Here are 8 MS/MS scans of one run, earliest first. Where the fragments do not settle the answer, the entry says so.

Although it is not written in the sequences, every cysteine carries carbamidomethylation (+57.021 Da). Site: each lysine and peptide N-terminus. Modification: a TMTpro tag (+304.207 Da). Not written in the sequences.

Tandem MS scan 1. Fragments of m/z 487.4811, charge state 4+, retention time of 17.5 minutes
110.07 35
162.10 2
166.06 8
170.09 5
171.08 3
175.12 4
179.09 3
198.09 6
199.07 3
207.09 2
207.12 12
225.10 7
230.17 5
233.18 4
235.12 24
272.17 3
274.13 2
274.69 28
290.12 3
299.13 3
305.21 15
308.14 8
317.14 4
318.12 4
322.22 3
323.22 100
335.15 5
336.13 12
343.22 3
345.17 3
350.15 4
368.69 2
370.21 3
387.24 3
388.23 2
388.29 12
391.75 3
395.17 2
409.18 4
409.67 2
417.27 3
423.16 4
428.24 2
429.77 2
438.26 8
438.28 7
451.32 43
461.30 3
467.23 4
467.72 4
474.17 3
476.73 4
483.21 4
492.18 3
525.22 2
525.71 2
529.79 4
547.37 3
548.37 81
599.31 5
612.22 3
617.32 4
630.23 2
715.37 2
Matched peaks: 451.32 y1 +K; 548.37 y2 +P; 274.69 y2++; 343.22 y3++ +H; 391.75 y4++ +P; 110.07 immonium H; 305.21 whole tag
Top candidate: QSHS(ph)SSS(ph)PHPK (prob. 20%); QS(ph)HSSSS(ph)PHPK (prob. 15%); QSHSS(ph)SS(ph)PHPK (prob. 10%); QSHSSS(ph)S(ph)PHPK (prob. 10%)

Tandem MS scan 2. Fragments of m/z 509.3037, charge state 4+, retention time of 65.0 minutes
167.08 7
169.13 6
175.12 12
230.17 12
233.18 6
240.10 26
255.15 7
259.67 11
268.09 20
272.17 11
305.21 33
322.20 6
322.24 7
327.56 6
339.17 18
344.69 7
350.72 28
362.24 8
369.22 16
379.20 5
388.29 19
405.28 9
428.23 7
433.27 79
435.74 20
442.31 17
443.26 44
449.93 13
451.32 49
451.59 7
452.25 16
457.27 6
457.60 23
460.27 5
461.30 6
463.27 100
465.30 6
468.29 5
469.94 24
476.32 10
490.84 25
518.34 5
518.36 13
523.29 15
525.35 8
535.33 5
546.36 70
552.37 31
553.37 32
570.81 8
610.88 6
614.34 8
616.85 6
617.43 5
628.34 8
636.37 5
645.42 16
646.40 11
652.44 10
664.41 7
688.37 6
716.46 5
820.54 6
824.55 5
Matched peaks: 451.32 y1 +K; 442.31 y2++ +K; 490.84 y3++ +P; 327.56 y3+++; 433.27 b1 +Q; 546.36 b2 +L; 645.42 b3 +V; 716.46 b4 +A; 525.35 y4-H3PO4++; 610.88 y6-H3PO4++; 646.40 y7-H3PO4++; 405.28 a1; 518.36 a2; 617.43 a3; 305.21 whole tag
Top candidate: QLVAGNS(ph)PKK (prob. 99%)
Chemical formula: C69[13C]21H156N17[15N]6O26P; Intensity explained: 34%; Bond coverage: 7 of 9; Order taken from the database: G5-S7

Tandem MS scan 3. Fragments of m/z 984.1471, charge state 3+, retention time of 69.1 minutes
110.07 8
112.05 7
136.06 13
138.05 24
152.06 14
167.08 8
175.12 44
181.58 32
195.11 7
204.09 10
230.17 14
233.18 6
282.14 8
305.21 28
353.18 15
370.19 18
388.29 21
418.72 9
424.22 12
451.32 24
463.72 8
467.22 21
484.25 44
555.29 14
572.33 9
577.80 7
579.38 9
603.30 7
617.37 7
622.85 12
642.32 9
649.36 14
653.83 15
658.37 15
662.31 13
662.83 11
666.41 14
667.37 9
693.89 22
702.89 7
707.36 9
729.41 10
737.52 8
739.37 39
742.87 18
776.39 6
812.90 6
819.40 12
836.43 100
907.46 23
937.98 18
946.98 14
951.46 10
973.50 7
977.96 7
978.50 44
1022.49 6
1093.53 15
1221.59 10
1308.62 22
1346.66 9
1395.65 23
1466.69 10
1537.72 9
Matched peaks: 175.12 y1 +R; 484.25 y4 +PPD; 555.29 y5 +A; 642.32 y6 +S; 739.37 y7 +P; 370.19 y7++; 836.43 y8 +P; 418.72 y8++; 907.46 y9 +A; 978.50 y10 +A; 1093.53 y11 +D; 1221.59 y12 +Q; 1308.62 y13 +S; 1395.65 y14 +S; 1466.69 y15 +A; 1537.72 y16 +A; 577.80 b7++; 707.36 b10++ +STA; 742.87 b11++ +A; 1022.49 b17++; 467.22 y4-NH3; 819.40 y8-NH3; 617.37 b3-H2O; 463.72 b5-H2O++; 572.33 b8-H3PO4++; 622.85 b9-H3PO4++; 662.83 b9-H2O++; 658.37 b10-H3PO4++; 693.89 b11-H3PO4++; 729.41 b12-H3PO4++; 812.90 b13-H2O++; 937.98 b16-H3PO4++; 977.96 b16-H2O++; 973.50 b17-H3PO4++; 195.11 internal PP; 282.14 internal PPS; 353.18 internal APPS; 305.21 whole tag
Top candidate: SRSQT(ph)PLSTAAASSQDAAPPSAPPDR (prob. 40%); S(ph)RSQTPLSTAAASSQDAAPPSAPPDR (prob. 40%); SRS(ph)QTPLSTAAASSQDAAPPSAPPDR (prob. 15%)

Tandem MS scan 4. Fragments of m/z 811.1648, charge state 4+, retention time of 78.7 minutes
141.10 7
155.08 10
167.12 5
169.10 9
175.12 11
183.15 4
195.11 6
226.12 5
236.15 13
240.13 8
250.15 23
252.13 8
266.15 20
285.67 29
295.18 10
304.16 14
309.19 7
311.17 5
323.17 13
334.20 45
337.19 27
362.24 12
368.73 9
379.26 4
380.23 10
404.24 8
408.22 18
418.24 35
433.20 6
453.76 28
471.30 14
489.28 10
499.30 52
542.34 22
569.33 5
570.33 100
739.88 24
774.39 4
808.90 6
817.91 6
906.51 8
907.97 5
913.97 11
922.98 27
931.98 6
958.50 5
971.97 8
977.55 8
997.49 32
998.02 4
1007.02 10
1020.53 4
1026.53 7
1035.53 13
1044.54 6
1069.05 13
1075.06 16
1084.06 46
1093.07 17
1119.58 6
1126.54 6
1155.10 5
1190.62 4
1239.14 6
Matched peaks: 175.12 y1 +R; 304.16 y2 +E; 433.20 y3 +E; 997.49 y8; 1126.54 y9 +E; 739.88 y12++ +PVR; 971.97 y16++; 362.24 b1 +G; 499.30 b2 +H; 250.15 b2++; 570.33 b3 +A; 285.67 b3++; 334.20 b4++ +P; 418.24 b6++ +PA; 906.51 b7 +A; 453.76 b7++; 977.55 b8 +A; 489.28 b8++; 774.39 y13-H3PO4++; 817.91 y14-H3PO4++; 922.98 y16-H3PO4++; 958.50 y17-H3PO4++; 1007.02 y18-H3PO4++; 1035.53 y19-H3PO4++; 1084.06 y20-H3PO4++; 1119.58 y21-H3PO4++; 1155.10 y22-H3PO4++; 1190.62 y23-H3PO4++; 1239.14 y24-H3PO4++; 471.30 a2; 542.34 a3; 141.10 internal AP-CO; 155.08 internal PG; 167.12 internal PP-CO; 169.10 internal AP; 195.11 internal PP; 226.12 internal PQ; 240.13 internal PAA; 252.13 internal PGP; 266.15 internal APP; 311.17 internal PAAA; 323.17 internal PPQ; 337.19 internal APPA; 408.22 internal PPAAA
Top candidate: GHAPPAAAPGPAPLSS(ph)PVREPPQLEEER (prob. 95%)
Chemical formula: C133[13C]7H223N38[15N]2O46P; Intensity explained: 82%; Bond coverage: 14 of 27; Order taken from the database: P5-A6, P9-A12, P13-S16, P17-R19, P21-E25

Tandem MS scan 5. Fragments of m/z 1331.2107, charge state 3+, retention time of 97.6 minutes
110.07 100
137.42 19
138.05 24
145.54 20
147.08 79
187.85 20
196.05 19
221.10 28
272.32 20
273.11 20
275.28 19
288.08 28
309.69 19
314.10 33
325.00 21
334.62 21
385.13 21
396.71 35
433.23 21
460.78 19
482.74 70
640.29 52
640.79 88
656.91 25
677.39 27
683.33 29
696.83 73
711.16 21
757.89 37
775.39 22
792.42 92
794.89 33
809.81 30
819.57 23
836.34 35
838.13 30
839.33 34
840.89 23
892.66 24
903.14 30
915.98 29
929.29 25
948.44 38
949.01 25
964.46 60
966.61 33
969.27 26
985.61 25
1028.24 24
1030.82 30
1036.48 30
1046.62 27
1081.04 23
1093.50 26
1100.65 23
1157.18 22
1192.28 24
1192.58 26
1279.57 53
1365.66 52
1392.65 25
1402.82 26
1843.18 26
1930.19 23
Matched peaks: 147.08 y1 +Q; 677.39 b3 +TRD; 792.42 b4 +D; 396.71 b4++; 964.46 b6 +GD; 482.74 b6++; 1093.50 b7 +E; 1279.57 b9 +EG; 640.29 b9++; 1392.65 b10 +L; 696.83 b10++; 775.39 b4-NH3; 794.89 b12-H3PO4++; 288.08 internal DDG; 110.07 immonium H
Top candidate: TRDDGDEEGLLT(ph)HSEEELEHS(ph)QDTDADDGALQ (prob. 45%); TRDDGDEEGLLT(ph)HSEEELEHSQDT(ph)DADDGALQ (prob. 25%); TRDDGDEEGLLT(ph)HS(ph)EEELEHSQDTDADDGALQ (prob. 15%)

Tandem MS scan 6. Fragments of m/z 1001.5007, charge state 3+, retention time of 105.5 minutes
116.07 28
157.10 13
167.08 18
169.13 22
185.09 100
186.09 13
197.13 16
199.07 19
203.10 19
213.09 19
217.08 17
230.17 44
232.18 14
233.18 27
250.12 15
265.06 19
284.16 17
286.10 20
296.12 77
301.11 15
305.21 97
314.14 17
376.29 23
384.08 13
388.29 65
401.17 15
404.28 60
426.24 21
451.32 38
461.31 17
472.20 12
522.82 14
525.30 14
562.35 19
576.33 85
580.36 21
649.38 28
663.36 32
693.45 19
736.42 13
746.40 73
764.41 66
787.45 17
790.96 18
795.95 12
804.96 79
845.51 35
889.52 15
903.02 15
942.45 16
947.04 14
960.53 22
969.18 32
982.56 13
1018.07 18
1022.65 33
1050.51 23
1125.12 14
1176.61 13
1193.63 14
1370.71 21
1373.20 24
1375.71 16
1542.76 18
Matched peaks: 116.07 y1 +P; 404.28 b1 +V; 461.31 b2 +G; 576.33 b3 +D; 663.36 b4 +S; 764.41 b5 +T; 960.53 b7 +PV; 1176.61 b9 +SE; 804.96 b10++ +K; 903.02 b12++ +PV; 185.09 y2-H3PO4; 265.06 y2-H2O; 314.14 y3-H3PO4; 401.17 y4-H3PO4; 472.20 y5-H3PO4; 746.40 b5-H2O; 795.95 b10-H2O++; 376.29 a1; 736.42 a5; 284.16 internal PVS; 301.11 internal DAN; 384.08 internal SES(ph); 426.24 internal PVSAA; 525.30 internal PVSAAV; 649.38 internal SEK; 845.51 internal PVSEK; 305.21 whole tag
Top candidate: VGDSTPVSEKPVSAAVDANASES(ph)P (prob. 50%); VGDSTPVSEKPVSAAVDANAS(ph)ESP (prob. 30%); VGDSTPVSEKPVS(ph)AAVDANASESP (prob. 15%)

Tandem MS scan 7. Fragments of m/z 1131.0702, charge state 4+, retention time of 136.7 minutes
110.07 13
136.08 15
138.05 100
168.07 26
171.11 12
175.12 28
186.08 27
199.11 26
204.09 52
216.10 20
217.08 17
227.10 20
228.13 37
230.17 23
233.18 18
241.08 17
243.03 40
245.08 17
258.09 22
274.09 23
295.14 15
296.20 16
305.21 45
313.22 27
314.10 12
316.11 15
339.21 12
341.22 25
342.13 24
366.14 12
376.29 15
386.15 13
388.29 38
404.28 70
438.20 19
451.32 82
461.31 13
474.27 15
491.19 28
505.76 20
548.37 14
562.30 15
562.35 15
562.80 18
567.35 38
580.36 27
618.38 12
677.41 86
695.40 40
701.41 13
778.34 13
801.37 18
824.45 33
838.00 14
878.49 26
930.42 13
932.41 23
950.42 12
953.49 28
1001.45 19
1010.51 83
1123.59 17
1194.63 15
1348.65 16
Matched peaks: 451.32 y1 +K; 580.36 y2 +E; 677.41 y3 +P; 339.21 y3++; 878.49 y6 +GGS; 1348.65 y10; 404.28 b1 +V; 567.35 b2 +Y; 695.40 b3 +Q; 824.45 b4 +E; 953.49 b5 +E; 1010.51 b6 +G; 1123.59 b7 +L; 1194.63 b8 +A; 562.35 y2-H2O; 376.29 a1; 316.11 internal EEG; 342.13 internal PED; 136.08 immonium Y; 305.21 whole tag
Top candidate: VYQEEGLAAVCTPALRPPS(ph)PGPVLSQAPEDEGGSPEK (prob. 40%); VYQEEGLAAVCT(ph)PALRPPSPGPVLSQAPEDEGGSPEK (prob. 35%); VYQEEGLAAVCTPALRPPSPGPVLS(ph)QAPEDEGGSPEK (prob. 10%)

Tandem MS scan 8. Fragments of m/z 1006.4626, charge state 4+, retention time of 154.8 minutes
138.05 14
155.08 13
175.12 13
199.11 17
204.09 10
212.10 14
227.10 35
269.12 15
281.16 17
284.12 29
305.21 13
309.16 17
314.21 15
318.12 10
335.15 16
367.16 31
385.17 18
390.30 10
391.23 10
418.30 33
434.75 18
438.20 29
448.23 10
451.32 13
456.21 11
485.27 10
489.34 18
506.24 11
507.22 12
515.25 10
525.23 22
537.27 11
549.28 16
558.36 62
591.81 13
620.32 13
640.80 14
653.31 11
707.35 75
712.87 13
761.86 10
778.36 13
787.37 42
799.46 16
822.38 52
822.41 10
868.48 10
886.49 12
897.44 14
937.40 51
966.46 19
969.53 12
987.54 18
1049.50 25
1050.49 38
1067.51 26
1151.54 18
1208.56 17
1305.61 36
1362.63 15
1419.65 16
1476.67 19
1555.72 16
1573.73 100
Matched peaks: 175.12 y1 +R; 335.15 y2 +C; 448.23 y3 +I; 549.28 y4 +T; 620.32 y5 +A; 707.35 y6 +S; 822.38 y7 +D; 937.40 y8 +D; 1050.49 y9 +L; 1151.54 y10 +T; 1208.56 y11 +G; 1305.61 y12 +P; 653.31 y12++; 1362.63 y13 +G; 1419.65 y14 +G; 1476.67 y15 +G; 1573.73 y16 +P; 787.37 y16++; 418.30 b1 +L; 489.34 b2 +A; 897.44 b6; 318.12 y2-NH3; 1555.72 y16-H2O; 778.36 y16-H2O++; 558.36 b3-H3PO4; 822.41 b5-H2O; 799.46 b6-H3PO4; 886.49 b7-H3PO4; 966.46 b7-H2O; 987.54 b8-H3PO4; 1067.51 b8-H2O; 390.30 a1; 155.08 internal PG; 199.11 internal PE-CO; 212.10 internal PGG; 227.10 internal PE; 269.12 internal PGGG; 284.12 internal PEG; 385.17 internal PEGT; 305.21 whole tag
Top candidate: LAS(ph)PSGSTSS(ph)GLEVVAPEGTSAPGGGPGTLDDSATICR (prob. 45%); LAS(ph)PSGSTS(ph)SGLEVVAPEGTSAPGGGPGTLDDSATICR (prob. 25%); LAS(ph)PSGSTSSGLEVVAPEGT(ph)SAPGGGPGTLDDSATICR (prob. 15%); LAS(ph)PSGSTSSGLEVVAPEGTS(ph)APGGGPGTLDDSATICR (prob. 10%)

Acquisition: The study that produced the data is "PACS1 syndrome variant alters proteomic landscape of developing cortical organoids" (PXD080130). Organism of origin: Homo sapiens. The sample: material: cortical organoids. Digestion enzyme: trypsin. Instrument: Orbitrap Fusion Lumos; fragmentation: HCD.